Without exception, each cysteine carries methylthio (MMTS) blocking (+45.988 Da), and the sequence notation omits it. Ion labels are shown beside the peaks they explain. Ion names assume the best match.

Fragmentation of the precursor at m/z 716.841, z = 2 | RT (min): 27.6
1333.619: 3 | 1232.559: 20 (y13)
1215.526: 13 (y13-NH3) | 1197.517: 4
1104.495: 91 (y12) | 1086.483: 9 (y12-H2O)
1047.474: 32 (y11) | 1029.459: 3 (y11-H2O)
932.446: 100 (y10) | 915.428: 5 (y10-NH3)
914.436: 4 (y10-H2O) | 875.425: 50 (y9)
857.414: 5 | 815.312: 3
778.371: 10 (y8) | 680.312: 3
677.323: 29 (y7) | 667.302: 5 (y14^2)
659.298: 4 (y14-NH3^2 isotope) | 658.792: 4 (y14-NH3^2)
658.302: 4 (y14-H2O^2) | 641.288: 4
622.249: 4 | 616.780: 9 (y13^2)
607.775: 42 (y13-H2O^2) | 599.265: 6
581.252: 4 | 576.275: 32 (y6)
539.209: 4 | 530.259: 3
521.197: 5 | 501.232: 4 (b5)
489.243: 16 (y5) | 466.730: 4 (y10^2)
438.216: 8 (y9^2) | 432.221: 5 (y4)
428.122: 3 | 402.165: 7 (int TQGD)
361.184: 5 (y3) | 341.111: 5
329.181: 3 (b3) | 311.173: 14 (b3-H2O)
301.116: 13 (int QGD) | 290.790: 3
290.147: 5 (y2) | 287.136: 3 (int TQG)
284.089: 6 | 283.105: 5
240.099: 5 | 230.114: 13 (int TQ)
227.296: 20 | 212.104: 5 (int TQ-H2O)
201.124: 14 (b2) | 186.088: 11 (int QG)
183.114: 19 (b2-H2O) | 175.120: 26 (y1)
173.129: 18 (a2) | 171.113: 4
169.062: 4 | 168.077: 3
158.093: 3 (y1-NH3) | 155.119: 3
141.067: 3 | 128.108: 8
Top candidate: VTQGDGPTTSGAADR 90%
Chemical formula: C56H93N19O25; Monoisotopic mass: 1431.6590 Da; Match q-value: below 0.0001; Residues whose order the peaks leave open: none

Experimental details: Taxon: Arabidopsis thaliana. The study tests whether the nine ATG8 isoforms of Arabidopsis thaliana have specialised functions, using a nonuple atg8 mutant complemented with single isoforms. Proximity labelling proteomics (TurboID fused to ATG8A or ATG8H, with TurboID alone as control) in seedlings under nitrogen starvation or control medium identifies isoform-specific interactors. Sample details: strain: Col-0; material: seedlings, 7-day-old; extract: streptavidin pull-down of biotinylated proteins, on-bead trypsin digest. Proteins were digested with trypsin. Spectra were acquired by HCD fragmentation; the instrument was Orbitrap Exploris 480.